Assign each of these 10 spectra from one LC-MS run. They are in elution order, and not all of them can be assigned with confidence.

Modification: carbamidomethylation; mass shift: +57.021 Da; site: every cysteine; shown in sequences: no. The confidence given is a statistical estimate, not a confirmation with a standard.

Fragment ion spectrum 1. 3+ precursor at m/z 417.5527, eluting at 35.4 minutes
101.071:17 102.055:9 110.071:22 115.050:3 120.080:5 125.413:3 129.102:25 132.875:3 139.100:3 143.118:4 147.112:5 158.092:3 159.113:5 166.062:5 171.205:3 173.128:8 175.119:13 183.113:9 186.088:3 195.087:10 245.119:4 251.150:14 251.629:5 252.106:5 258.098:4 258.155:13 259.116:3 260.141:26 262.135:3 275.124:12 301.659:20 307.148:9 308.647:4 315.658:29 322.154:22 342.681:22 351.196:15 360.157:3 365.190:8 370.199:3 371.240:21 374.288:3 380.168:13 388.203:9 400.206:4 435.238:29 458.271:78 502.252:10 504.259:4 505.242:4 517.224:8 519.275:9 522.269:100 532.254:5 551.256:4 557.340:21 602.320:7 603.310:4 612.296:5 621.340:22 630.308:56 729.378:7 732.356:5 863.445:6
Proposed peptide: LHHGGQVSLM[Oxidation]R (prob. 99%)
Matched intensity: 71%
Bonds covered: 8 of 10
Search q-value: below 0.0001
Annotation:
101.071 17 imm. Q
102.055 9 unknown
110.071 22 imm. H
115.050 3 int(GG)
120.080 5 unknown
125.413 3 unknown
129.102 25 unknown
132.875 3 unknown
139.100 3 unknown
143.118 4 unknown
147.112 5 unknown
158.092 3 y1-NH3
159.113 5 unknown
166.062 5 unknown
171.205 3 unknown
173.128 8 unknown
175.119 13 y1
183.113 9 unknown
186.088 3 int(GQ)
195.087 10 int(HG)
245.119 4 unknown
251.150 14 b2
251.629 5 b5++
252.106 5 int(HGG)
258.098 4 unknown
258.155 13 y2-CH4SO
259.116 3 unknown
260.141 26 unknown
262.135 3 unknown
275.124 12 int(HH)
301.659 20 unknown
307.148 9 b6-NH3++
308.647 4 unknown
315.658 29 b6++
322.154 22 y2
342.681 22 unknown
351.196 15 unknown
360.157 3 unknown
365.190 8 b7++
370.199 3 b3-H2O
371.240 21 y3-CH4SO
374.288 3 unknown
380.168 13 int(HGGQ)
388.203 9 b3
400.206 4 unknown
435.238 29 y3
458.271 78 y4-CH4SO
502.252 10 b5
504.259 4 y4-H2O
505.242 4 y4-NH3
517.224 8 unknown
519.275 9 unknown
522.269 100 y4
532.254 5 unknown
551.256 4 unknown
557.340 21 y5-CH4SO
602.320 7 unknown
603.310 4 unknown
612.296 5 b6-H2O
621.340 22 y5
630.308 56 b6
729.378 7 b7
732.356 5 unknown
863.445 6 y8

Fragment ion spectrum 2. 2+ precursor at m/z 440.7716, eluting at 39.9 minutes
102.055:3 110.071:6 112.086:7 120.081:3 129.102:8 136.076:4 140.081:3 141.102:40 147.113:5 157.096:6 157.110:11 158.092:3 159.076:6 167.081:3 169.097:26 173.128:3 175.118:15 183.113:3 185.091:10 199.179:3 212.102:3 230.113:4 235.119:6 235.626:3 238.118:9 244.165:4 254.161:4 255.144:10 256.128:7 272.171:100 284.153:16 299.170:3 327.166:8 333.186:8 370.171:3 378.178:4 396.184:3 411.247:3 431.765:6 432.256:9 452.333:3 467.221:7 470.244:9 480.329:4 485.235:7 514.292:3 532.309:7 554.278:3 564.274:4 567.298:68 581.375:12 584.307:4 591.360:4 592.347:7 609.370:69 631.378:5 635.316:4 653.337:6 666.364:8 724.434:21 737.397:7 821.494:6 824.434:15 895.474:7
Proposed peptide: RPLIEPR (prob. 99%)
Matched intensity: 42%
Bonds covered: 6 of 6
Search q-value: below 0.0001
Annotation:
102.055 3 imm. E
110.071 6 unknown
112.086 7 imm. R-NH3
120.081 3 unknown
129.102 8 unknown
136.076 4 unknown
140.081 3 unknown
141.102 40 unknown
147.113 5 unknown
157.096 6 unknown
157.110 11 unknown
158.092 3 y1-NH3
159.076 6 unknown
167.081 3 unknown
169.097 26 unknown
173.128 3 unknown
175.118 15 y1
183.113 3 unknown
185.091 10 unknown
199.179 3 unknown
212.102 3 unknown
230.113 4 unknown
235.119 6 unknown
235.626 3 unknown
238.118 9 unknown
244.165 4 unknown
254.161 4 b2
255.144 10 y2-NH3
256.128 7 unknown
272.171 100 y2
284.153 16 unknown
299.170 3 unknown
327.166 8 unknown
333.186 8 unknown
370.171 3 unknown
378.178 4 unknown
396.184 3 unknown
411.247 3 unknown
431.765 6 precursor-H2O++
432.256 9 precursor-NH3++
452.333 3 a4
467.221 7 unknown
470.244 9 unknown
480.329 4 b4
485.235 7 unknown
514.292 3 y4
532.309 7 unknown
554.278 3 unknown
564.274 4 unknown
567.298 68 unknown
581.375 12 a5
584.307 4 unknown
591.360 4 b5-H2O
592.347 7 b5-NH3
609.370 69 b5
631.378 5 unknown
635.316 4 unknown
653.337 6 unknown
666.364 8 unknown
724.434 21 y6
737.397 7 unknown
821.494 6 unknown
824.434 15 unknown
895.474 7 unknown

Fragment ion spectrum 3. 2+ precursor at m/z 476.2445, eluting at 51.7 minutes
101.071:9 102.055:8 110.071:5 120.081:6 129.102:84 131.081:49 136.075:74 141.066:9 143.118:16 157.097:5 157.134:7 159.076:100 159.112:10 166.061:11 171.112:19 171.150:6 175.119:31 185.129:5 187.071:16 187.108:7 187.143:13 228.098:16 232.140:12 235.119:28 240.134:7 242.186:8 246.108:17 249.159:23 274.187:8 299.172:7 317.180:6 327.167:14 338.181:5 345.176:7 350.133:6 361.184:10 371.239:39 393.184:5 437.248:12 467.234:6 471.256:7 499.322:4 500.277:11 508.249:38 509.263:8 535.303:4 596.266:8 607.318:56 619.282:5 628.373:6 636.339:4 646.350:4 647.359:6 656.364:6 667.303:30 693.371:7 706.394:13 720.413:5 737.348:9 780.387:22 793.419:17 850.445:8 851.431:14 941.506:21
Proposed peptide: TGSVVFEGR (prob. 90%)
Matched intensity: 40%
Bonds covered: 8 of 8
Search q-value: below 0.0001
Annotation:
101.071 9 unknown
102.055 8 imm. E
110.071 5 unknown
120.081 6 imm. F
129.102 84 unknown
131.081 49 a2
136.075 74 unknown
141.066 9 b2-H2O
143.118 16 unknown
157.097 5 unknown
157.134 7 unknown
159.076 100 b2
159.112 10 unknown
166.061 11 unknown
171.112 19 unknown
171.150 6 unknown
175.119 31 y1
185.129 5 unknown
187.071 16 unknown
187.108 7 unknown
187.143 13 unknown
228.098 16 b3-H2O
232.140 12 y2
235.119 28 unknown
240.134 7 unknown
242.186 8 unknown
246.108 17 b3
249.159 23 unknown
274.187 8 unknown
299.172 7 unknown
317.180 6 a4
327.167 14 b4-H2O
338.181 5 unknown
345.176 7 b4
350.133 6 unknown
361.184 10 y3
371.239 39 unknown
393.184 5 unknown
437.248 12 unknown
467.234 6 unknown
471.256 7 unknown
499.322 4 unknown
500.277 11 unknown
508.249 38 y4
509.263 8 unknown
535.303 4 unknown
596.266 8 unknown
607.318 56 y5
619.282 5 unknown
628.373 6 unknown
636.339 4 unknown
646.350 4 unknown
647.359 6 unknown
656.364 6 unknown
667.303 30 unknown
693.371 7 unknown
706.394 13 y6
720.413 5 unknown
737.348 9 unknown
780.387 22 unknown
793.419 17 y7
850.445 8 y8
851.431 14 unknown
941.506 21 unknown
Likely co-fragmented peptide: SAPHPEIGQAYVR, 3+, precursor 475.58. Ions: 274.187 y2, 393.184 b4, 437.248 y3, 619.282 b6, 693.371 y6

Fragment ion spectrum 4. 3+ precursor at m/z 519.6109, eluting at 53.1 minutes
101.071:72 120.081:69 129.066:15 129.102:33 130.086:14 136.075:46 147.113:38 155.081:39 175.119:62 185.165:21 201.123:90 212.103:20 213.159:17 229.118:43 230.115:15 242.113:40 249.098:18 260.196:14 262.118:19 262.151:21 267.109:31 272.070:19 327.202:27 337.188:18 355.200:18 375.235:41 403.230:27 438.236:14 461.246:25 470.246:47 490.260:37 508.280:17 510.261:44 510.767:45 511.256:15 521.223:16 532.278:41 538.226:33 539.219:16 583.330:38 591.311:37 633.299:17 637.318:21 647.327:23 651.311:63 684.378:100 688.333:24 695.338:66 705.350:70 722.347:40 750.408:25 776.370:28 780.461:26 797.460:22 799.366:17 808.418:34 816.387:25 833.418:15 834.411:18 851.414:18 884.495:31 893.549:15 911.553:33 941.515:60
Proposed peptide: DIIVEANTEEKPAK (prob. 60%)
Annotation:
101.071 72 unknown
120.081 69 unknown
129.066 15 unknown
129.102 33 y1-H2O
130.086 14 y1-NH3
136.075 46 unknown
147.113 38 y1
155.081 39 unknown
175.119 62 unknown
185.165 21 unknown
201.123 90 a2
212.103 20 unknown
213.159 17 unknown
229.118 43 b2
230.115 15 unknown
242.113 40 unknown
249.098 18 unknown
260.196 14 unknown
262.118 19 unknown
262.151 21 unknown
267.109 31 unknown
272.070 19 unknown
327.202 27 unknown
337.188 18 unknown
355.200 18 unknown
375.235 41 unknown
403.230 27 unknown
438.236 14 unknown
461.246 25 unknown
470.246 47 unknown
490.260 37 unknown
508.280 17 unknown
510.261 44 unknown
510.767 45 unknown
511.256 15 unknown
521.223 16 unknown
532.278 41 unknown
538.226 33 unknown
539.219 16 unknown
583.330 38 unknown
591.311 37 unknown
633.299 17 unknown
637.318 21 unknown
647.327 23 unknown
651.311 63 unknown
684.378 100 unknown
688.333 24 unknown
695.338 66 unknown
705.350 70 unknown
722.347 40 unknown
750.408 25 unknown
776.370 28 unknown
780.461 26 unknown
797.460 22 unknown
799.366 17 unknown
808.418 34 unknown
816.387 25 unknown
833.418 15 unknown
834.411 18 unknown
851.414 18 unknown
884.495 31 unknown
893.549 15 unknown
911.553 33 unknown
941.515 60 unknown
Likely co-fragmented peptide: EHVGDLAQNTDLSR, 3+, precursor 518.92. Ions: 175.119 y1, 262.151 y2, 267.109 b2, 375.235 y3, 490.260 y4, 538.226 b5, 591.311 y5, 651.311 b6, 705.350 y6, 722.347 b7

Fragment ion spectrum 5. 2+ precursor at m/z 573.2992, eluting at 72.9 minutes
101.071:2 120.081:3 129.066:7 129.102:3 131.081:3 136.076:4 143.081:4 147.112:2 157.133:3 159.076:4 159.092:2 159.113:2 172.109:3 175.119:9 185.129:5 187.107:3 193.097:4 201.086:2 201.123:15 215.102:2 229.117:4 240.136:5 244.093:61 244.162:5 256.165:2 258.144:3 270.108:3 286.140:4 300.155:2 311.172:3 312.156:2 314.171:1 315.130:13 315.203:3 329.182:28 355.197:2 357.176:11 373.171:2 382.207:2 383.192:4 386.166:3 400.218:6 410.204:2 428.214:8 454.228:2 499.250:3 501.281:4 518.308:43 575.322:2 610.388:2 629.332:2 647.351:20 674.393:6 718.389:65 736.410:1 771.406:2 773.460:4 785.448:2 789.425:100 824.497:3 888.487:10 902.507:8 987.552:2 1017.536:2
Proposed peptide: AGDIAAEPFVR (prob. 99%)
Matched intensity: 78%
Bonds covered: 7 of 10
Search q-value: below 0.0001
Annotation:
101.071 2 a2
120.081 3 imm. F
129.066 7 b2
129.102 3 unknown
131.081 3 unknown
136.076 4 unknown
143.081 4 int(AA)
147.112 2 unknown
157.133 3 int(IA-CO)
159.076 4 unknown
159.092 2 unknown
159.113 2 unknown
172.109 3 unknown
175.119 9 y1
185.129 5 int(IA)
187.107 3 unknown
193.097 4 unknown
201.086 2 int(AE)
201.123 15 int(DI-CO)
215.102 2 unknown
229.117 4 int(DI)
240.136 5 unknown
244.093 61 b3
244.162 5 unknown
256.165 2 int(IAA)
258.144 3 unknown
270.108 3 unknown
286.140 4 int(GDI)
300.155 2 int(DIA)
311.172 3 unknown
312.156 2 unknown
314.171 1 unknown
315.130 13 unknown
315.203 3 unknown
329.182 28 a4
355.197 2 unknown
357.176 11 b4
373.171 2 unknown
382.207 2 unknown
383.192 4 unknown
386.166 3 unknown
400.218 6 a5
410.204 2 b5-H2O
428.214 8 b5
454.228 2 unknown
499.250 3 b6
501.281 4 y4-NH3
518.308 43 y4
575.322 2 unknown
610.388 2 unknown
629.332 2 unknown
647.351 20 y5
674.393 6 unknown
718.389 65 y6
736.410 1 unknown
771.406 2 unknown
773.460 4 unknown
785.448 2 unknown
789.425 100 y7
824.497 3 unknown
888.487 10 unknown
902.507 8 y8
987.552 2 unknown
1017.536 2 y9
Likely co-fragmented peptide: ASVDVVM[Oxidation]IAPK, 2+, precursor 573.31. Ions: 147.112 y1, 159.076 b2, 258.144 b3, 315.203 y3, 373.171 b4, 575.322 y5, 674.393 y6, 773.460 y7, 888.487 y8, 987.552 y9

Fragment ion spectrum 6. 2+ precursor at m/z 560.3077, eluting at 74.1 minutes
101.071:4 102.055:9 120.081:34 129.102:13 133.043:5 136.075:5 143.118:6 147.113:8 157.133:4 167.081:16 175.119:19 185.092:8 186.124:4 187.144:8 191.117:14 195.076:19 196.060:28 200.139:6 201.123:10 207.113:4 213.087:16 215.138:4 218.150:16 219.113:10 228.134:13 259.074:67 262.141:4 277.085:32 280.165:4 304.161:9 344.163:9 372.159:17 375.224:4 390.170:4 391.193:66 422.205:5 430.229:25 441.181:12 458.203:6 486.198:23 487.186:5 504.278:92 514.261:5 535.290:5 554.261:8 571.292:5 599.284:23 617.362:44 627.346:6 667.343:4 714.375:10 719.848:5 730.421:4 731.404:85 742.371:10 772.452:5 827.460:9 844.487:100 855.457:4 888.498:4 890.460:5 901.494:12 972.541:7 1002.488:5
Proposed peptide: FAENALVIDK (prob. 90%)
Matched intensity: 12%
Bonds covered: 6 of 9
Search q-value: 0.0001
Annotation:
101.071 4 unknown
102.055 9 imm. E
120.081 34 imm. F
129.102 13 y1-H2O
133.043 5 unknown
136.075 5 unknown
143.118 6 unknown
147.113 8 y1
157.133 4 unknown
167.081 16 unknown
175.119 19 unknown
185.092 8 unknown
186.124 4 unknown
187.144 8 unknown
191.117 14 a2
195.076 19 unknown
196.060 28 unknown
200.139 6 unknown
201.123 10 unknown
207.113 4 unknown
213.087 16 unknown
215.138 4 unknown
218.150 16 unknown
219.113 10 b2
228.134 13 unknown
259.074 67 unknown
262.141 4 y2
277.085 32 unknown
280.165 4 unknown
304.161 9 unknown
344.163 9 unknown
372.159 17 unknown
375.224 4 y3
390.170 4 unknown
391.193 66 unknown
422.205 5 unknown
430.229 25 unknown
441.181 12 unknown
458.203 6 unknown
486.198 23 unknown
487.186 5 unknown
504.278 92 unknown
514.261 5 unknown
535.290 5 unknown
554.261 8 unknown
571.292 5 unknown
599.284 23 unknown
617.362 44 unknown
627.346 6 unknown
667.343 4 unknown
714.375 10 unknown
719.848 5 unknown
730.421 4 unknown
731.404 85 unknown
742.371 10 unknown
772.452 5 y7
827.460 9 unknown
844.487 100 unknown
855.457 4 unknown
888.498 4 unknown
890.460 5 unknown
901.494 12 y8
972.541 7 y9
1002.488 5 unknown
Likely co-fragmented peptide: EM[Oxidation]LNILSER, 2+, precursor 560.79. Ions: 175.119 y1, 277.085 b2, 304.161 y2, 390.170 b3, 391.193 y3, 504.278 y4, 617.362 y5, 731.404 y6, 844.487 y7

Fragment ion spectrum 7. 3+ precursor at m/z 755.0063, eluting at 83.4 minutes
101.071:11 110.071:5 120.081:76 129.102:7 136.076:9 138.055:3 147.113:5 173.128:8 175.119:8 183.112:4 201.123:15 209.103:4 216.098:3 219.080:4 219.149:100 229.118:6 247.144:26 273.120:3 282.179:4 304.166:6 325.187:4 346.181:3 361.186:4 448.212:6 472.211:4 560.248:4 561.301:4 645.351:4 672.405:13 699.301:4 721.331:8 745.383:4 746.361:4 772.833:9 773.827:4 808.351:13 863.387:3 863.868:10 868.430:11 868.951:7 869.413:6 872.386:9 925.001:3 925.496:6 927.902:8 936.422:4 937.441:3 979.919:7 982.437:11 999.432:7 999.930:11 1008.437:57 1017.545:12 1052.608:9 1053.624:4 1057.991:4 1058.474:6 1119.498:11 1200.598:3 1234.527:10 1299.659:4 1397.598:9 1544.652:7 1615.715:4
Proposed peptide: FVGSQQAFYDHNFCLSGER via the M+1 peak (prob. 90%)
Matched intensity: 77%
Bonds covered: 17 of 18
Annotation:
101.071 11 imm. Q
110.071 5 imm. H
120.081 76 imm. F
129.102 7 unknown
136.076 9 imm. Y
138.055 3 unknown
147.113 5 unknown
173.128 8 int(LS-CO)
175.119 8 y1
183.112 4 int(LS-H2O)
201.123 15 int(LS)
209.103 4 unknown
216.098 3 y4-NH3++
219.080 4 unknown
219.149 100 a2
229.118 6 unknown
247.144 26 b2
273.120 3 int(GSQ)
282.179 4 unknown
304.166 6 b3
325.187 4 unknown
346.181 3 unknown
361.186 4 y3
448.212 6 y4
472.211 4 unknown
560.248 4 y9++
561.301 4 y5
645.351 4 unknown
672.405 13 unknown
699.301 4 y11++
721.331 8 y6
745.383 4 unknown
746.361 4 unknown
772.833 9 y12++
773.827 4 unknown
808.351 13 y13++
863.387 3 y14-H2O++
863.868 10 y14-NH3++
868.430 11 unknown
868.951 7 unknown
869.413 6 unknown
872.386 9 y14++
925.001 3 unknown
925.496 6 unknown
927.902 8 y15-NH3++
936.422 4 y15++
937.441 3 unknown
979.919 7 b17++
982.437 11 y8
999.432 7 y17-H2O++
999.930 11 y17-NH3++
1008.437 57 y17++
1017.545 12 unknown
1052.608 9 unknown
1053.624 4 unknown
1057.991 4 y18++
1058.474 6 unknown
1119.498 11 y9
1200.598 3 unknown
1234.527 10 y10
1299.659 4 unknown
1397.598 9 y11
1544.652 7 y12
1615.715 4 y13

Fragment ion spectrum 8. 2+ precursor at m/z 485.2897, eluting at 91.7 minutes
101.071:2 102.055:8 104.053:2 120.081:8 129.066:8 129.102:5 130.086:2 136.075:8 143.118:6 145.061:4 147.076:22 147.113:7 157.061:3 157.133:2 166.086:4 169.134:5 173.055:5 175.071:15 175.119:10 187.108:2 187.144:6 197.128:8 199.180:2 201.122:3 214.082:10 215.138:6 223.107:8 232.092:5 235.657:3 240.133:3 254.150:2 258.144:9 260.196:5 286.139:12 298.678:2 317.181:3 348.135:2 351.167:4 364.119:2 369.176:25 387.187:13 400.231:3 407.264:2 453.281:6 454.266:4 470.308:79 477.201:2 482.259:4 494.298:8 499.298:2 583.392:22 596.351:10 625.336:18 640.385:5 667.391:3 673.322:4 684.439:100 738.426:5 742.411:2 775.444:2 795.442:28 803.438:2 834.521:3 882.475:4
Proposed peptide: DGITIPVVR (prob. 99%)
Matched intensity: 54%
Bonds covered: 5 of 8
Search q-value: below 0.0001
Annotation:
101.071 2 unknown
102.055 8 unknown
104.053 2 unknown
120.081 8 unknown
129.066 8 unknown
129.102 5 unknown
130.086 2 unknown
136.075 8 unknown
143.118 6 unknown
145.061 4 a2
147.076 22 unknown
147.113 7 unknown
157.061 3 unknown
157.133 2 unknown
166.086 4 unknown
169.134 5 int(PV-CO)
173.055 5 b2
175.071 15 unknown
175.119 10 y1
187.108 2 unknown
187.144 6 int(IT-CO)
197.128 8 int(PV)
199.180 2 unknown
201.122 3 unknown
214.082 10 unknown
215.138 6 int(IT)
223.107 8 unknown
232.092 5 unknown
235.657 3 y4++
240.133 3 unknown
254.150 2 unknown
258.144 9 a3
260.196 5 unknown
286.139 12 b3
298.678 2 unknown
317.181 3 unknown
348.135 2 unknown
351.167 4 unknown
364.119 2 unknown
369.176 25 b4-H2O
387.187 13 b4
400.231 3 unknown
407.264 2 unknown
453.281 6 y4-NH3
454.266 4 unknown
470.308 79 y4
477.201 2 unknown
482.259 4 b5-H2O
494.298 8 unknown
499.298 2 unknown
583.392 22 y5
596.351 10 unknown
625.336 18 unknown
640.385 5 unknown
667.391 3 unknown
673.322 4 unknown
684.439 100 y6
738.426 5 unknown
742.411 2 unknown
775.444 2 unknown
795.442 28 unknown
803.438 2 unknown
834.521 3 unknown
882.475 4 unknown
Likely co-fragmented peptide: SSGLMSFLK, 2+, precursor 485.26. Ions: 147.113 y1, 175.071 b2, 232.092 b3, 260.196 y2, 407.264 y3, 494.298 y4, 625.336 y5, 738.426 y6, 795.442 y7, 882.475 y8

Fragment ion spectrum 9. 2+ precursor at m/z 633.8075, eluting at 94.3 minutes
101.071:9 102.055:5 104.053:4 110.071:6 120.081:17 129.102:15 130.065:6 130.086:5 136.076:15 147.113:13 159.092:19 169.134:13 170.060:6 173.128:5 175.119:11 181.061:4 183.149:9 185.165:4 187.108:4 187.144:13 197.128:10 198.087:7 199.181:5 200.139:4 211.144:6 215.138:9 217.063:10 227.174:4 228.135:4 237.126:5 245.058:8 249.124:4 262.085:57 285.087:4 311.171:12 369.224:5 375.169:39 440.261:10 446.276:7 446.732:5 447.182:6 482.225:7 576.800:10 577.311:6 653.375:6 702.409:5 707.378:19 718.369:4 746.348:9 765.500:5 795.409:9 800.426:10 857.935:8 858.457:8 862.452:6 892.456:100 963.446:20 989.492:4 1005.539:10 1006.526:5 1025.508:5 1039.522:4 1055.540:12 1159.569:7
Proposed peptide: M[Oxidation]NLPGYEWLK (prob. 90%)
Matched intensity: 53%
Bonds covered: 5 of 9
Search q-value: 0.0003
Annotation:
101.071 9 unknown
102.055 5 imm. E
104.053 4 imm. M
110.071 6 unknown
120.081 17 unknown
129.102 15 y1-H2O
130.065 6 unknown
130.086 5 y1-NH3
136.076 15 imm. Y
147.113 13 y1
159.092 19 imm. W
169.134 13 unknown
170.060 6 unknown
173.128 5 unknown
175.119 11 unknown
181.061 4 unknown
183.149 9 int(LP-CO)
185.165 4 unknown
187.108 4 unknown
187.144 13 unknown
197.128 10 unknown
198.087 7 b2-CH4SO
199.181 5 unknown
200.139 4 int(NL-CO)
211.144 6 int(LP)
215.138 9 unknown
217.063 10 unknown
227.174 4 unknown
228.135 4 int(NL)
237.126 5 unknown
245.058 8 b2-NH3
249.124 4 unknown
262.085 57 b2
285.087 4 unknown
311.171 12 b3-CH4SO
369.224 5 unknown
375.169 39 b3
440.261 10 unknown
446.276 7 y3
446.732 5 y7++
447.182 6 unknown
482.225 7 unknown
576.800 10 unknown
577.311 6 unknown
653.375 6 unknown
702.409 5 unknown
707.378 19 unknown
718.369 4 unknown
746.348 9 int(PGYEWL)
765.500 5 unknown
795.409 9 y6
800.426 10 unknown
857.935 8 unknown
858.457 8 unknown
862.452 6 unknown
892.456 100 y7
963.446 20 unknown
989.492 4 unknown
1005.539 10 y8
1006.526 5 unknown
1025.508 5 unknown
1039.522 4 unknown
1055.540 12 unknown
1159.569 7 unknown
Likely co-fragmented peptide: YGAGVTVTGVTIQNVAPPR, 3+, precursor 634.02. Ions: 175.119 y1, 369.224 y3, 440.261 y4, 653.375 y6, 1006.526 b11

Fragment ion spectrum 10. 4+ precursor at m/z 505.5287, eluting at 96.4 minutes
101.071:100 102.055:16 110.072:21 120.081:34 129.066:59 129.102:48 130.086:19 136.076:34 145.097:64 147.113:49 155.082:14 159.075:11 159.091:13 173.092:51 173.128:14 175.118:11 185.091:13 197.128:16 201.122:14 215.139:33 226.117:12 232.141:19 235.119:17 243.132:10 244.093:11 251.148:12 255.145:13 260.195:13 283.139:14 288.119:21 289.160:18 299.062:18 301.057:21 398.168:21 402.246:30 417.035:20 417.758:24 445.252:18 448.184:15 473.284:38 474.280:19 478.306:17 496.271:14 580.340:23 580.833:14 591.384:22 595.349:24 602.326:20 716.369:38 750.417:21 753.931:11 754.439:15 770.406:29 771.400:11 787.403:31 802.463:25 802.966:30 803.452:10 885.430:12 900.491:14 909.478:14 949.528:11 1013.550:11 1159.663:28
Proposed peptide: GATADPPHLPLDDKLFAIK (prob. 99%)
Matched intensity: 43%
Bonds covered: 10 of 18
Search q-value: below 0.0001
Annotation:
101.071 100 a2
102.055 16 unknown
110.072 21 imm. H
120.081 34 imm. F
129.066 59 b2
129.102 48 y1-H2O
130.086 19 y1-NH3
136.076 34 unknown
145.097 64 unknown
147.113 49 y1
155.082 14 unknown
159.075 11 unknown
159.091 13 unknown
173.092 51 unknown
173.128 14 unknown
175.118 11 unknown
185.091 13 unknown
197.128 16 unknown
201.122 14 unknown
215.139 33 unknown
226.117 12 unknown
232.141 19 unknown
235.119 17 unknown
243.132 10 unknown
244.093 11 unknown
251.148 12 unknown
255.145 13 unknown
260.195 13 y2
283.139 14 b4-H2O
288.119 21 int(TAD)
289.160 18 unknown
299.062 18 unknown
301.057 21 unknown
398.168 21 b5-H2O
402.246 30 unknown
417.035 20 unknown
417.758 24 y7++
445.252 18 int(PPHL)
448.184 15 unknown
473.284 38 unknown
474.280 19 unknown
478.306 17 y4
496.271 14 unknown
580.340 23 y10++
580.833 14 unknown
591.384 22 y5
595.349 24 unknown
602.326 20 unknown
716.369 38 unknown
750.417 21 unknown
753.931 11 y13++
754.439 15 y13++ 13C
770.406 29 unknown
771.400 11 b15++
787.403 31 unknown
802.463 25 y14++
802.966 30 y14++ 13C
803.452 10 unknown
885.430 12 unknown
900.491 14 unknown
909.478 14 unknown
949.528 11 y8
1013.550 11 unknown
1159.663 28 y10
Likely co-fragmented peptide: EIVATVLANEAINR, 3+, precursor 504.95. Ions: 175.118 y1, 243.132 b2, 289.160 y2, 402.246 y3, 473.284 y4, 602.326 y5, 716.369 y6, 787.403 y7, 900.491 y8

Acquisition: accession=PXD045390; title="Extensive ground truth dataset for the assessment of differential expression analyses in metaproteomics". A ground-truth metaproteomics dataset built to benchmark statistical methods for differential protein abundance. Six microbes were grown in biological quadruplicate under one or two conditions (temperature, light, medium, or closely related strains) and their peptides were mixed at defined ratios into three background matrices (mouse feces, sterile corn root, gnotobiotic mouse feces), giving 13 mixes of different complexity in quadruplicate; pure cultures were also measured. The peptides result from digestion with trypsin. Which instrument and fragmentation? Orbitrap Exploris 480 and HCD.